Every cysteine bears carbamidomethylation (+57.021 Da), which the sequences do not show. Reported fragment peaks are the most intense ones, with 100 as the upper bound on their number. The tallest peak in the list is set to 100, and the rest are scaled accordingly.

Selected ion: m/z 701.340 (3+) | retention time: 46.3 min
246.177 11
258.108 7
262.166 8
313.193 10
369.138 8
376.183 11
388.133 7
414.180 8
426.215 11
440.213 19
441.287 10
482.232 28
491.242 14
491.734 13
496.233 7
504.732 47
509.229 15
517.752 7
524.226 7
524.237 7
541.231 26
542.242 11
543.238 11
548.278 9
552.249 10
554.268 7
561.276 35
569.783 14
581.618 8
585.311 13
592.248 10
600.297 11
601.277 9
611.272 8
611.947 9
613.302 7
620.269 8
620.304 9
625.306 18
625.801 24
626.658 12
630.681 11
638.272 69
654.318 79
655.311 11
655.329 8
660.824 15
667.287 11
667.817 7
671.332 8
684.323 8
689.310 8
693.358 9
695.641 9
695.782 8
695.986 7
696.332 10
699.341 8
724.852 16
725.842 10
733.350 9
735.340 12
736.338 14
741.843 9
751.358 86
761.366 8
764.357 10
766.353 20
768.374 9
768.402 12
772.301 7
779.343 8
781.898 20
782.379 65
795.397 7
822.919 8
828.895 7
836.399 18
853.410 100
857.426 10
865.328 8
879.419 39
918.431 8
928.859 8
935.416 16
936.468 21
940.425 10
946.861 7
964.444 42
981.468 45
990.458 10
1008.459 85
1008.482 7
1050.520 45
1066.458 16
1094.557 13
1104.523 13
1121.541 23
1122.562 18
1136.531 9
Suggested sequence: LHEEEIQELQAQIQEQH 0.99
Calculated mass: 2101.0076 Da
Explained intensity: 58%
Backbone bonds with an ion: 10 of 16
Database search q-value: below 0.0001
Protein: Vimentin (VIM, P08670)
Location: 237-253
Measured neutral mass: 2100.998 Da
Residues the ladder does not order: L1-E4, Q14-H17
Ion assignments: 541.231 = y4, 654.318 = y5, 782.379 = y6, 853.410 = y7, 981.468 = y8, 491.242 = y8++, 1094.557 = y9, 509.229 = b4, 638.272 = b5, 751.358 = b6, 376.183 = b6++, 879.419 = b7, 440.213 = b7++, 1008.459 = b8, 504.732 = b8++, 1121.541 = b9, 561.276 = b9++, 625.306 = b10++, 660.824 = b11++, 724.852 = b12++, 764.357 = y6-H2O, 836.399 = y7-NH3, 964.444 = y8-NH3, 482.232 = y8-H2O++, 667.817 = y11-NH3++, 620.269 = b5-H2O, 733.350 = b6-H2O, 990.458 = b8-H2O, 1104.523 = b9-NH3, 258.108 = QE internal, 388.133 = EEE internal, 625.801 = b10++ isotope

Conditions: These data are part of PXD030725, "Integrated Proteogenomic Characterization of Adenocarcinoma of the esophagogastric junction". The sample under study is from Homo sapiens. Sample details: material: esophagogastric junction tissue. Cleaved with trypsin. Spectrometer: autoflex.